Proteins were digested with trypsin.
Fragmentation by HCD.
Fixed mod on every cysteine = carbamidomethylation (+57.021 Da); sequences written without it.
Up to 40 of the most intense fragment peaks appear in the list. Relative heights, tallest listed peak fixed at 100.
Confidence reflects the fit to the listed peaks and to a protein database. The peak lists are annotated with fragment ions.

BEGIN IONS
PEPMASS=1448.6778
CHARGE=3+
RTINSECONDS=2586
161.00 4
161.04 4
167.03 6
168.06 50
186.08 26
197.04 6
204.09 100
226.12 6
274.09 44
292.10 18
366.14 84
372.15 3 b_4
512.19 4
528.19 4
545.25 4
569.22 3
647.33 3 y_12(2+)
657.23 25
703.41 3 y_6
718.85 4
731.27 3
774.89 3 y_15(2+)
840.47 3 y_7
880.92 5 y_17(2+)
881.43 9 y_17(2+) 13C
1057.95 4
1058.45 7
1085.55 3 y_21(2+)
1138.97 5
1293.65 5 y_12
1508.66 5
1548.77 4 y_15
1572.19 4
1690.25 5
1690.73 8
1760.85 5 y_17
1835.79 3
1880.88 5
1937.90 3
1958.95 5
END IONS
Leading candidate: ANGEVNPQYDSTFLFDNDFPALQPDAPSPGPSDHPLFQAK - low
Neutral mass: 4343.012 Da